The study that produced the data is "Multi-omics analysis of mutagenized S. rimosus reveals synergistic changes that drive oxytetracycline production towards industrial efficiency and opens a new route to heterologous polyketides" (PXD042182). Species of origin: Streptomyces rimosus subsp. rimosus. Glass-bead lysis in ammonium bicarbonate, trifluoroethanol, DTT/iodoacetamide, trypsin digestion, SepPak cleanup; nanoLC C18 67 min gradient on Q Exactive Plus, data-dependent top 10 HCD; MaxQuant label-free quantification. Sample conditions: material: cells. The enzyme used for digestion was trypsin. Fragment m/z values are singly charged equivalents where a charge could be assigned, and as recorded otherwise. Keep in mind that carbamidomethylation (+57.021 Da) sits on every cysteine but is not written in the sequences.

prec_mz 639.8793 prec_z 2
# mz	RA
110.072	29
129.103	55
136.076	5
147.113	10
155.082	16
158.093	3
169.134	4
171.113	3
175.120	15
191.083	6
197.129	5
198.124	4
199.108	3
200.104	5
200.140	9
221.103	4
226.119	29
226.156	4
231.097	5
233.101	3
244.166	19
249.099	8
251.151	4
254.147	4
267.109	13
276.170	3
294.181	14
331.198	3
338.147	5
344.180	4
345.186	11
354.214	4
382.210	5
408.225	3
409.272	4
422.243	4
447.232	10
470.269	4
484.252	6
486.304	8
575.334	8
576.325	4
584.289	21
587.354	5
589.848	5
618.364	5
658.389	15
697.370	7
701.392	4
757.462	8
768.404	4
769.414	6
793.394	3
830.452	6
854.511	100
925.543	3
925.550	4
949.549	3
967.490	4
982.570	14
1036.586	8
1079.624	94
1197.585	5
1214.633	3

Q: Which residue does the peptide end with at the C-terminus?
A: Arginine [R].

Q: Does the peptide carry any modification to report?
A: No reportable modification.

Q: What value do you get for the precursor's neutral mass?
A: Subtract 1.00728 from the m/z and multiply the result by 2: 1277.744 Da.

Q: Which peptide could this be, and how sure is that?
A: AKPGAPVATPITR - confident

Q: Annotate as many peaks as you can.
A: 175.12 -> y1 | 276.17 -> y2 | 486.30 -> y4 | 587.35 -> y5 | 658.39 -> y6 | 757.46 -> y7 | 854.51 -> y8 | 925.55 -> y9 | 982.57 -> y10 | 1079.62 -> y11 | 200.14 -> b2 | 354.21 -> b4 | 158.09 -> y1-NH3 | 408.23 -> b5-NH3 | 155.08 -> int. PG | 169.13 -> int. PV-CO | 171.11 -> int. VA | 197.13 -> int. PV | 199.11 -> int. TP | 226.12 -> int. PGA | 226.16 -> int. KP | 422.24 -> int. PGAPV

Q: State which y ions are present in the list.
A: y1, y2, y4, y5, y6, y7, y8, y9, y10 and y11.

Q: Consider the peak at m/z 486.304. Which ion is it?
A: m/z 486.304 is y4: the last 4 residues (PITR), charge 1+.

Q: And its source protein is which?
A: DNA ligase-like protein (SRIMR7_20330, A0ABY3Z3G5), residues 294 to 306.